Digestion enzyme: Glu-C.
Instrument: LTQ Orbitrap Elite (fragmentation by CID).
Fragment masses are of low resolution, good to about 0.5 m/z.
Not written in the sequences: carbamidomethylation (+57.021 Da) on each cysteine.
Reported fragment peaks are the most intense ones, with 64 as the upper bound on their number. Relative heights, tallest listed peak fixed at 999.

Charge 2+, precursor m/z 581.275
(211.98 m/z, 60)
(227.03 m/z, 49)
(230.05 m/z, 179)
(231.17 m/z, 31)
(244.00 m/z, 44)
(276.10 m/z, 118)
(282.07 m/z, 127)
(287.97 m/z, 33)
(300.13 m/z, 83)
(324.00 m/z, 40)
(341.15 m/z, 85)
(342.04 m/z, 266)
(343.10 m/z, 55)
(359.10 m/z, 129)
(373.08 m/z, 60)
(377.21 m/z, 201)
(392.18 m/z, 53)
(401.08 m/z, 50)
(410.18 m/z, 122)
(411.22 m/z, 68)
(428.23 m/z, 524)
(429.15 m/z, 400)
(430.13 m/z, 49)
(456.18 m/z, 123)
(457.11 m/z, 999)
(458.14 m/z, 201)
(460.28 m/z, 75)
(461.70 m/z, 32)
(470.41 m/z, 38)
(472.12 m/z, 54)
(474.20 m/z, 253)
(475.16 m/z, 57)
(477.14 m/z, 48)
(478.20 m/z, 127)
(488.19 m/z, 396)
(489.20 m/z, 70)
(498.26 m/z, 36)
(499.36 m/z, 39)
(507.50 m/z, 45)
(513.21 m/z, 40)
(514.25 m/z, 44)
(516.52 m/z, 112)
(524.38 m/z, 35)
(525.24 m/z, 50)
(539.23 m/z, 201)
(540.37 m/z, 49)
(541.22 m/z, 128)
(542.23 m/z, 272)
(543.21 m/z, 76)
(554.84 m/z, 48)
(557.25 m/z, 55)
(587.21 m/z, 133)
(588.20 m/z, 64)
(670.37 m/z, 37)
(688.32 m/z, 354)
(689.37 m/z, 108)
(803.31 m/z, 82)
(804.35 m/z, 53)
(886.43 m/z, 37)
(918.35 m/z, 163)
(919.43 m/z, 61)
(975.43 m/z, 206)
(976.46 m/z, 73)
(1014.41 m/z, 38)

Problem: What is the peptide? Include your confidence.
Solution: WGDDIPTTKE
P(correct): 0.99

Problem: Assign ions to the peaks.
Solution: 488.19: y9(2+), 688.32: y6, 342.04: b3-NH3, 474.20: b4, 975.43: y9, 377.21: y3, 918.35: y8, 587.21: b5, 359.10: b3, 478.20: y4, 456.18: b4-H2O, 276.10: y2, 689.37: y6 13C, 341.15: b3-H2O, 803.31: y7, 976.46: y9 13C, 588.20: b5 13C, 919.43: y8 13C, 475.16: b4 13C, 557.25: y5-H2O, 804.35: y7 13C, 244.00: b2, 1014.41: b9, 670.37: y6-H2O, 886.43: b8

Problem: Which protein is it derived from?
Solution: Probable asparagine synthetase [glutamine-hydrolyzing] (asn1, P78753), residues 500 to 509.

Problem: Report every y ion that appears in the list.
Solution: y2, y3, y4, y6, y7, y8 and y9.

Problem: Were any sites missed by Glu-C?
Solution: The peptide contains none.

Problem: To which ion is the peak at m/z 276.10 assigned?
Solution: m/z 276.10 is identified as y2, representing the last 2 residues (KE), charge 1+.